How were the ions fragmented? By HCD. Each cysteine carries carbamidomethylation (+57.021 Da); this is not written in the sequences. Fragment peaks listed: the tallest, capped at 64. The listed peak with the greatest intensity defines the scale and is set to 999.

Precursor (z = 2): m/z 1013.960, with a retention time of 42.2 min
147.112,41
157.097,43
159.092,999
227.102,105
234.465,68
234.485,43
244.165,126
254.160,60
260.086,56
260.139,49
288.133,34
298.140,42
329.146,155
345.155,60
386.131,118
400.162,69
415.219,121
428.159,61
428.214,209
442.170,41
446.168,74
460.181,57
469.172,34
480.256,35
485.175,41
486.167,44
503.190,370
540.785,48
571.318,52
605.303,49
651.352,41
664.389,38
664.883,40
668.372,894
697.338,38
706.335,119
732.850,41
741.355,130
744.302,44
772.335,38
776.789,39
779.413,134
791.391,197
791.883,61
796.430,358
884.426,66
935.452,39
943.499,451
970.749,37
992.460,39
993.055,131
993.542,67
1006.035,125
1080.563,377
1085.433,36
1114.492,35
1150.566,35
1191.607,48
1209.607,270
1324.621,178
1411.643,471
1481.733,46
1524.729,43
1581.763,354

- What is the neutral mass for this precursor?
  Applying (m/z − 1.00728) × 2 yields 2025.905 Da.

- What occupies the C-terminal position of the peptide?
  That is valine (V).

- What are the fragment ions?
  159.092,imm(W)
227.102,internal PE
254.160,internal PR
260.086,b2
260.139,internal TW-CO
288.133,internal TW
298.140,internal PEA
345.155,internal TWG
415.219,y4
428.159,b3-H2O
446.168,b3
480.256,internal PRPE
485.175,b4-H2O
503.190,b4
540.785,y9 2+
571.318,y5
605.303,y10 2+
651.352,y6-NH3
668.372,y6
697.338,y12-H2O 2+
706.335,y12 2+
779.413,y7-NH3
791.391,y14 2+
796.430,y7
884.426,y15 2+
943.499,y8
1080.563,y9
1191.607,y10-H2O
1209.607,y10
1324.621,y11
1411.643,y12
1524.729,y13
1581.763,y14

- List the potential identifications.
  (carb)-DTWGLSDEHFQPRPEAV
ID confidence: 90%

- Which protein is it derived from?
  Cartilage-associated protein (CRTAP, O75718), residues 343 to 359.

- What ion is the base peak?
  m/z 159.092 is identified as imm(W), representing the immonium ion of tryptophan.

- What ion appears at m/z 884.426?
  What appears at m/z 884.426 is y15 2+, namely the last 15 residues (WGLSDEHFQPRPEAV), charge 2+.